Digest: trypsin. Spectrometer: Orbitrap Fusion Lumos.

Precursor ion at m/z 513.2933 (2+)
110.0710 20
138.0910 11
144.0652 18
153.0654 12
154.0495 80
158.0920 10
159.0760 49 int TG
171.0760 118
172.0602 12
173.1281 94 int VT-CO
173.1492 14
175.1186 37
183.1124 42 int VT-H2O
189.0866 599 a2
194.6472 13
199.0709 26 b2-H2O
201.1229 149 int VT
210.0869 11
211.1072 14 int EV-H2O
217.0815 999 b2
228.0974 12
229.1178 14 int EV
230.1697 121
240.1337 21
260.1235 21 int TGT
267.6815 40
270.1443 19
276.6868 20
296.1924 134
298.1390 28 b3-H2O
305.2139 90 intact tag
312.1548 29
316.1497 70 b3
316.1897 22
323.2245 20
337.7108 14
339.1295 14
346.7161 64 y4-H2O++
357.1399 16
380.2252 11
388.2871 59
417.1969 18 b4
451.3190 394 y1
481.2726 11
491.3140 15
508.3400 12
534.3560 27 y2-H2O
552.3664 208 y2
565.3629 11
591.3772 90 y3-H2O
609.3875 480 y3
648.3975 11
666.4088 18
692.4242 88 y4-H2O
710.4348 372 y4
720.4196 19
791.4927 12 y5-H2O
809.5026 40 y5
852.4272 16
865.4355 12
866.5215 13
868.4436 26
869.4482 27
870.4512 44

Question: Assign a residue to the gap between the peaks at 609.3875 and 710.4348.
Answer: Observed 101.0473, residue mass 101.0477, matched to threonine (T).

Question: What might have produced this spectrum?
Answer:
* SEVTGTK(tmtpro): near certain, 98%